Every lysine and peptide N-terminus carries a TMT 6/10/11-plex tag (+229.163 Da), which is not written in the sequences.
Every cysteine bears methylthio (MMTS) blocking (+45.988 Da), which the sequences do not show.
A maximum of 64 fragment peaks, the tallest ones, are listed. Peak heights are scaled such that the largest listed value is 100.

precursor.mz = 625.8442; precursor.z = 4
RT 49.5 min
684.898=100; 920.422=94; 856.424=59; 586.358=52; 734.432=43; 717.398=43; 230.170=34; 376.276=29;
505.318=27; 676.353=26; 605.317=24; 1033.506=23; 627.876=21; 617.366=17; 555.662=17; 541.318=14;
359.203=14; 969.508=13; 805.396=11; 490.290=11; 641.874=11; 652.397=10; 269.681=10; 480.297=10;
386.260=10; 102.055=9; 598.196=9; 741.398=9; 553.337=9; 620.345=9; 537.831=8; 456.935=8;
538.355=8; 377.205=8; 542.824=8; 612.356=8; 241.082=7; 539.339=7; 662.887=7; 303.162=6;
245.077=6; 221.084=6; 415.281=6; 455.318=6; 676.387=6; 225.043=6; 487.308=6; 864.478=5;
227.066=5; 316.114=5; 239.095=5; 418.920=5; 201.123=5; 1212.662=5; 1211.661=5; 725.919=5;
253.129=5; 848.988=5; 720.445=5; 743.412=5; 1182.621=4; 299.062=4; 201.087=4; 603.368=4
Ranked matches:
  M(+15.99)LDAEDIVNT(-18.01)PKPDEK | 90%
Calculated monoisotopic mass: 2499.3499 Da; Precursor error: -0.9 ppm; Matched intensity: 80%; Bonds covered: 15 of 15; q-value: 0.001; Protein: Alpha-actinin-3 (Actn3, O88990); Protein positions: 234-249
Fragment annotation:
684.898=100 y8 2+; 920.422=94 b6; 856.424=59 b6-CH4SO; 586.358=52 y6 2+; 734.432=43 y9 2+; 717.398=43 y4; 230.170=34 cleaved tag; 376.276=29 y1;
505.318=27 y2; 676.353=26 b4; 605.317=24 b3; 1033.506=23 b7; 627.876=21 y7 2+; 617.366=17 ?; 555.662=17 ?; 541.318=14 b3-CH4SO;
359.203=14 y4 2+; 969.508=13 b7-CH4SO; 805.396=11 b5; 490.290=11 b2; 641.874=11 ?; 652.397=10 internal-NT(-18.01)PK; 269.681=10 ?; 480.297=10 ?;
386.260=10 ?; 102.055=9 imm. E; 598.196=9 ?; 741.398=9 b5-CH4SO; 553.337=9 ?; 620.345=9 y3; 537.831=8 y5 2+; 456.935=8 y8 3+;
538.355=8 internal-T(-18.01)PK; 377.205=8 b1; 542.824=8 ?; 612.356=8 b4-CH4SO; 241.082=7 ?; 539.339=7 ?; 662.887=7 ?; 303.162=6 ?;
245.077=6 internal-ED; 221.084=6 ?; 415.281=6 ?; 455.318=6 internal-PK; 676.387=6 y8-NH3 2+; 225.043=6 ?; 487.308=6 y2-H2O; 864.478=5 ?;
227.066=5 internal-ED-H2O; 316.114=5 internal-DAE; 239.095=5 ?; 418.920=5 y7 3+; 201.123=5 ?; 1212.662=5 ?; 1211.661=5 ?; 725.919=5 y9-NH3 2+;
253.129=5 ?; 848.988=5 ?; 720.445=5 ?; 743.412=5 ?; 1182.621=4 b9-CH4SO; 299.062=4 ?; 201.087=4 internal-AE; 603.368=4 ?

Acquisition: Taxonomy: Mus musculus. The protein sample was treated with trypsin for digestion. The peptides were measured on Orbitrap Fusion Lumos.